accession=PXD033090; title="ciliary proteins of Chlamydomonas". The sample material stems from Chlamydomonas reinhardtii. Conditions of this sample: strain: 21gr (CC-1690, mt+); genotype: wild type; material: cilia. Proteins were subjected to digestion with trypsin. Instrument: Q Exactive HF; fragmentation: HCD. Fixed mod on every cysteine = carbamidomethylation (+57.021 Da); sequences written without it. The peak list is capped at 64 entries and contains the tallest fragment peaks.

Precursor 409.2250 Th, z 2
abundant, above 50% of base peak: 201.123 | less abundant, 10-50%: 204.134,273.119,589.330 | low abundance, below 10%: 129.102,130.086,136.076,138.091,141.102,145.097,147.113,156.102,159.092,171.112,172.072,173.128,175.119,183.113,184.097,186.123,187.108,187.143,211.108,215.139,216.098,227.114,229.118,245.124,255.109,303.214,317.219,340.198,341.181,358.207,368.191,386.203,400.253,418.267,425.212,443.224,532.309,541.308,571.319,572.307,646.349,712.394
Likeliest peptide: DLGNTLGK
Confidence: 99%
Formula: C34H60N10O13
Theoretical neutral mass: 816.4341 Da
Explained intensity: 80%
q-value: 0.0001
Source protein: Dynein gamma chain, flagellar outer arm (ODA2, Q39575)
Residues: 1831-1838
Protein's organism: Chlamydomonas reinhardtii
Residues the ladder does not order: D1-L2
Interpreted peaks:
m/z 129.102: y1-H2O
m/z 130.086: y1-NH3
m/z 147.113: y1
m/z 171.112: internal-LG
m/z 172.072: internal-GN
m/z 186.123: y2-H2O
m/z 187.108: y2-NH3
m/z 187.143: internal-TL-CO
m/z 201.123: a2
m/z 204.134: y2
m/z 211.108: b2-H2O
m/z 215.139: internal-TL
m/z 216.098: internal-NT
m/z 229.118: b2
m/z 255.109: internal-GNT-H2O
m/z 273.119: internal-GNT
m/z 317.219: y3
m/z 386.203: internal-LGNT
m/z 400.253: y4-H2O
m/z 418.267: y4
m/z 532.309: y5
m/z 571.319: y6-H2O
m/z 572.307: y6-NH3
m/z 589.330: y6